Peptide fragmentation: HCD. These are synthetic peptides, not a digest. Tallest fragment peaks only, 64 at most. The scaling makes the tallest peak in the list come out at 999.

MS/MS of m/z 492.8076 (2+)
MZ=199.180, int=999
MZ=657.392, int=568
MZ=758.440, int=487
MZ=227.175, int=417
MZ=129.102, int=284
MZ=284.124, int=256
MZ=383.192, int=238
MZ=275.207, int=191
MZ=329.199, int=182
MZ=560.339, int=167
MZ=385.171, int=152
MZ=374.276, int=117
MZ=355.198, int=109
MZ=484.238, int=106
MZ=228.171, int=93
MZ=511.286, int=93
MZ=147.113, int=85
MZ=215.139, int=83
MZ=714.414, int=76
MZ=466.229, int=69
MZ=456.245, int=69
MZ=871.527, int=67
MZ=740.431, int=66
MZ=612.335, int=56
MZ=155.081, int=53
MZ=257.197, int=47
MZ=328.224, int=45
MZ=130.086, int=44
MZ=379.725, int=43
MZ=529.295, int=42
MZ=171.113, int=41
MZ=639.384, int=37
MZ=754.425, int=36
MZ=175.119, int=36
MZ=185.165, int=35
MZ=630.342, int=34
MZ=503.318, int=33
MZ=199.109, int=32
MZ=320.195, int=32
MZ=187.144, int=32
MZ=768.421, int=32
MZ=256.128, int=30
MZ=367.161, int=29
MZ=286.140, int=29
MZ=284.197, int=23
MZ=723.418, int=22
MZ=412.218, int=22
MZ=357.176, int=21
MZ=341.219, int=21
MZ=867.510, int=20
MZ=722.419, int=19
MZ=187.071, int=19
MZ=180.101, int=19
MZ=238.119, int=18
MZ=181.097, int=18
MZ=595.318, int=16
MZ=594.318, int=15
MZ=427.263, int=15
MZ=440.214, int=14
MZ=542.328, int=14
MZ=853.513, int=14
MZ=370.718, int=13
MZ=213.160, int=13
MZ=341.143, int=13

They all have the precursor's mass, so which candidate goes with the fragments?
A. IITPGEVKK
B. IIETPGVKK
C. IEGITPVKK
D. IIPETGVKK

Option A.

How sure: almost certain
Matched peaks:
129.102	y1-H2O
130.086	y1-NH3
147.113	y1
155.081	internal PG
171.113	internal TP-CO
181.097	internal TP-H2O
187.071	internal GE
187.144	internal IT-CO
199.109	internal TP
199.180	a2
215.139	internal IT
227.175	b2
228.171	internal VK
238.119	internal TPG-H2O
256.128	internal TPG
257.197	y2-H2O
275.207	y2
284.124	internal PGE
286.140	internal GEV
320.195	y6-H2O^2+
328.224	b3
329.199	y6^2+
370.718	y7-H2O^2+
374.276	y3
379.725	y7^2+
383.192	internal PGEV
385.171	internal TPGE
427.263	y8-H2O^2+
503.318	y4
511.286	internal PGEVK
542.328	y5-H2O
560.339	y5
639.384	y6-H2O
657.392	y6
740.431	y7-H2O
758.440	y7
853.513	y8-H2O
871.527	y8